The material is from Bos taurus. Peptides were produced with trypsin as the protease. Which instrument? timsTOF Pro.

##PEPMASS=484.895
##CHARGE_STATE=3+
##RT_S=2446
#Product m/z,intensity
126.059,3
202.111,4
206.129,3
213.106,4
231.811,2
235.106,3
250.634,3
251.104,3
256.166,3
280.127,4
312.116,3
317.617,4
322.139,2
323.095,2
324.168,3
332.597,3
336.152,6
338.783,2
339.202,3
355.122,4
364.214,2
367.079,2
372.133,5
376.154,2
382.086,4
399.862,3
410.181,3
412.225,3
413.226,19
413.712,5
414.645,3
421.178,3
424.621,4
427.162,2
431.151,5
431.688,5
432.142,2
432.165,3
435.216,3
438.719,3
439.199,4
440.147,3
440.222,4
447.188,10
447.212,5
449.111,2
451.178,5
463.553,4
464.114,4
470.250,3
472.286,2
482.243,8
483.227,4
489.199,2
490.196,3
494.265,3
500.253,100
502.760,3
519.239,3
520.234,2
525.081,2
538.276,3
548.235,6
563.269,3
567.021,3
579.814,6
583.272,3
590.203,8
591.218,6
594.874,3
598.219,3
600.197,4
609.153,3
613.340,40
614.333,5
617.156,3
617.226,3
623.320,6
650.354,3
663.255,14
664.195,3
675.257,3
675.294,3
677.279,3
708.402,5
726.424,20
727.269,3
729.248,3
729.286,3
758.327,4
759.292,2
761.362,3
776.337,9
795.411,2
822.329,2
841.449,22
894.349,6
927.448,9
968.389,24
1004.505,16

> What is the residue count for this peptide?
Residue count: 12.

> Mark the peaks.
y4 500.253; y5 613.340; y7 841.449; y6 726.424; y3 413.226; y8 1004.505; b6-64 663.255; y4-18 482.243; b5-64 548.235; int(TAY) 336.152; b4-18 431.151; int(TAYD) 451.178; y6-18 708.402; y4-17 483.227; y8^2 502.760; y7-18^2 412.225; y4^2 250.634; y9^2 538.276; int(AY) 235.106; b6 727.269; b7-18 822.329

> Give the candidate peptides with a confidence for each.
1) M[+15.9949]ETAYDLISHTR: 99%

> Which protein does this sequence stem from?
PIWIL3 (PIWIL3, E1B838), residues 302 to 313.

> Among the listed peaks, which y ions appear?
y3, y4, y5, y6, y7, y8 and y9.

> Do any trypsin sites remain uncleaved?
No missed cleavages.

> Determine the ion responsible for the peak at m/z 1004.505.
m/z 1004.505 is due to y8, that is, the last 8 residues (YDLISHTR), charge 1+.